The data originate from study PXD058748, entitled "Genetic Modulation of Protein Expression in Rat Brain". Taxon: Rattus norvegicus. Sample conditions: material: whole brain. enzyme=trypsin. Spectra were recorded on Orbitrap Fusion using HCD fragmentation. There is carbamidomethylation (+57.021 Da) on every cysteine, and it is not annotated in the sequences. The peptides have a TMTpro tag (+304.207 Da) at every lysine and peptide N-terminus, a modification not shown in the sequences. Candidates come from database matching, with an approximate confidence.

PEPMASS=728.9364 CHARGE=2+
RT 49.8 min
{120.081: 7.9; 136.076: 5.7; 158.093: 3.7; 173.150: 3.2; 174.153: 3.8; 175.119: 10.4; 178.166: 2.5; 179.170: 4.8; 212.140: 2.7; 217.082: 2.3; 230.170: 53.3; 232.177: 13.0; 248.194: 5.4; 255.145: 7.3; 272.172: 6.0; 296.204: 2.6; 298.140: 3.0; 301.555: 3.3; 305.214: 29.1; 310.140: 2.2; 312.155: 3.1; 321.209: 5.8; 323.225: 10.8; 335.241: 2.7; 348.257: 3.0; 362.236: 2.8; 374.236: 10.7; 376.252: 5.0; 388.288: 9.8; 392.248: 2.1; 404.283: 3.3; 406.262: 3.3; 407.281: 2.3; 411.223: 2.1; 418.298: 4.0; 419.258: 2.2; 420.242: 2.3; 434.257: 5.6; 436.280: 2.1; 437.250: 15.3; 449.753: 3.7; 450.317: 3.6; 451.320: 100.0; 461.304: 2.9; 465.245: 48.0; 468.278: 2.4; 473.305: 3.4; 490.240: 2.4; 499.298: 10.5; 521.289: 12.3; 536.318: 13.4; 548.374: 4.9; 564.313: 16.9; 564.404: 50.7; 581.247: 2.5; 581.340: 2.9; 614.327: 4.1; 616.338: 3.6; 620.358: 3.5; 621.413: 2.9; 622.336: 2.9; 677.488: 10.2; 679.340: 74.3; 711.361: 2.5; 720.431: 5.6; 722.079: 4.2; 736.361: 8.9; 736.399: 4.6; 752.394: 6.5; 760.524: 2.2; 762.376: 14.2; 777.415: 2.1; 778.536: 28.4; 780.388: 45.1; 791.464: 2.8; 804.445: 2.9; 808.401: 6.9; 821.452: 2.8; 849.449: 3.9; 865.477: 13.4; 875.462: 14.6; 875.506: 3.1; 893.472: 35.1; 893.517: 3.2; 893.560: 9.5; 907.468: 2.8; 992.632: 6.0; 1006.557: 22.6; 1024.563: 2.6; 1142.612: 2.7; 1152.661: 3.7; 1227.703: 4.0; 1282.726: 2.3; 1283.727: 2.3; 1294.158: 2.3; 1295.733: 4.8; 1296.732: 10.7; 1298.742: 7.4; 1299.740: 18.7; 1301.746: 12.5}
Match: CVDTILK - 80%; else CVDTLLK - 20%
These differ only by I and L, which have the same mass.
Fragment annotation (first sequence):
217.082 int DT
305.214 tag ion
437.250 a1
451.320 y1
465.245 b1
536.318 a2
564.313 b2
564.404 y2
677.488 y3
679.340 b3
720.431 parent-NH3(2+)
752.394 a4
760.524 y4-H2O
762.376 b4-H2O
778.536 y4
780.388 b4
865.477 a5
875.462 b5-H2O
893.472 b5
893.560 y5
992.632 y6
1006.557 b6